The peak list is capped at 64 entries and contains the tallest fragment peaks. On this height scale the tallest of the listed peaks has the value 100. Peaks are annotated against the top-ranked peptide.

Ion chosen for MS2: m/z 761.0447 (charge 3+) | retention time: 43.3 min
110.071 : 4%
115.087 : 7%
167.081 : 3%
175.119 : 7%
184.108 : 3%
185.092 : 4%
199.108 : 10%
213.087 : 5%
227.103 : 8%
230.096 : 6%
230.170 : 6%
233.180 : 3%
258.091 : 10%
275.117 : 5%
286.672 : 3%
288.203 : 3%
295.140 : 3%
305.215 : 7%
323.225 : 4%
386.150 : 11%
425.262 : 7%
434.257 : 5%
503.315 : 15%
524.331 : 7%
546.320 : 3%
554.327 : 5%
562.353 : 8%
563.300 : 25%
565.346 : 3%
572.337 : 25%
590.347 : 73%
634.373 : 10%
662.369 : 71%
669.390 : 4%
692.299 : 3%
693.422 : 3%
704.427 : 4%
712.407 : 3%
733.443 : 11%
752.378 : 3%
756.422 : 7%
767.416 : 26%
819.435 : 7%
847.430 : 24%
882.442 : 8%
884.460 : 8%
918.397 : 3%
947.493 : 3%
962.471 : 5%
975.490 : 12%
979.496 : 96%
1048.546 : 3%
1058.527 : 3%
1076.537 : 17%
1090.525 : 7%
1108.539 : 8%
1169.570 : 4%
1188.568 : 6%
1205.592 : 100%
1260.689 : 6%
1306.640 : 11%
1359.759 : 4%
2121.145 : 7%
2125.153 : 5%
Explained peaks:
- 110.071: imm H
- 167.081: internal SP-H2O
- 175.119: y1
- 185.092: internal SP
- 199.108: internal TP
- 213.087: internal PD
- 227.103: internal PE
- 230.096: internal PC[Carbamidomethyl]-CO
- 258.091: internal PC[Carbamidomethyl]
- 288.203: y2
- 305.215: intact tag
- 386.150: internal PC[Carbamidomethyl]Q
- 425.262: y3
- 503.315: b2
- 524.331: y4
- 562.353: a3
- 572.337: b3-H2O
- 590.347: b3
- 669.390: b4-H2O
- 692.299: internal PDNEVH
- 767.416: y6
- 819.435: a5
- 847.430: b5
- 882.442: y7
- 947.493: a6
- 962.471: y8-NH3
- 975.490: b6
- 979.496: y8
- 1048.546: a7
- 1058.527: b7-H2O
- 1076.537: b7
- 1090.525: y9-H2O
- 1108.539: y9
- 1188.568: y10-NH3
- 1205.592: y10
- 1306.640: y11
Likeliest peptide: [TMTpro]-PTSPC[Carbamidomethyl]QTPEPDNEVHIR
Probability correct: 0.99
Mods: a TMTpro tag on the N-terminus and carbamidomethylation on C5 | Calculated mass: 2280.1129 Da | Mass error: -0.3 ppm | Share of listed intensity explained: 71% | Cleavages seen: 13 of 16 | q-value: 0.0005 | Organism: Rattus norvegicus | Neutral mass: 2280.112 Da | Order not shown by the fragments: P1-T2, P4-C5, N12-E13

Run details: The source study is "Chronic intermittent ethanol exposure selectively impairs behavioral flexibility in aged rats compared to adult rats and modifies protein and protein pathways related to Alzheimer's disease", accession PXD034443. The sample analysed here came from Rattus norvegicus. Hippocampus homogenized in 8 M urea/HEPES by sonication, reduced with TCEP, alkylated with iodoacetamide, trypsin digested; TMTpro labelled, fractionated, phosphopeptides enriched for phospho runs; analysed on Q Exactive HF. The sample: material: hippocampus; time: young adult (8 weeks old at start); tmt mix: ethanol gavage and water gavage rats; fraction: 11. Digestion was done with trypsin. Run on Q Exactive HF.